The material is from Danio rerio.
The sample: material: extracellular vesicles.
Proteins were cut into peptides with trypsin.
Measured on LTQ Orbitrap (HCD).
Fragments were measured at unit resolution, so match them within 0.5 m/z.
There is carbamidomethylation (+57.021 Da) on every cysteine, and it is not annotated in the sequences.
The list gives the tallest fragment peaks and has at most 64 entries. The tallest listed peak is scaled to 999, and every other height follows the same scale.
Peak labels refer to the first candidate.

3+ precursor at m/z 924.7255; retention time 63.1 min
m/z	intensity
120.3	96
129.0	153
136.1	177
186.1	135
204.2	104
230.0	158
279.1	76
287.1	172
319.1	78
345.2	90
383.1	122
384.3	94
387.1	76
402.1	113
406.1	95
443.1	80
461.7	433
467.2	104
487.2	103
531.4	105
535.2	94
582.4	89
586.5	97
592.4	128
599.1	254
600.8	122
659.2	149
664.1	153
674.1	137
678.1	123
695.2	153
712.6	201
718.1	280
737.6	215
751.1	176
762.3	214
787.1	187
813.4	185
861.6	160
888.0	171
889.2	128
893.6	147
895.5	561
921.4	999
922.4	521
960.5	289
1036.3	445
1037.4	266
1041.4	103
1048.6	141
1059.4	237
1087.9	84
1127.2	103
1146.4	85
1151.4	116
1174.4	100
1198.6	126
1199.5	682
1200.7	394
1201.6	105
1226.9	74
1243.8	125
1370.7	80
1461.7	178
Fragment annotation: 136.1: Y immonium; 186.1: y2-H2O; 204.2: y2; 287.1: b3; 319.1: y3; 406.1: y4; 461.7: y8(2+); 535.2: y5; 695.2: y6; 813.4: b8; 921.4: y8; 922.4: y8 M+1; 960.5: b9; 1036.3: y9; 1037.4: y9 M+1; 1041.4: b10-H2O; 1059.4: b10; 1174.4: b11; 1199.5: y10; 1200.7: y10 M+1; 1243.8: y22(2+)
Suggested sequence: TGKPDENAFVDNDGIYDPECESDGK [high]
Modifications: only the fixed ones
Formula: C115H170N30O48S
Calculated mass: 2771.1504 Da
Cleavages seen: 13 of 24
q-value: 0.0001
Protein match: Epithelial cell adhesion molecule (epcam, A0AC58H463)
Residues: 76-100
Taxon: Danio rerio
Neutral mass: 2771.155 Da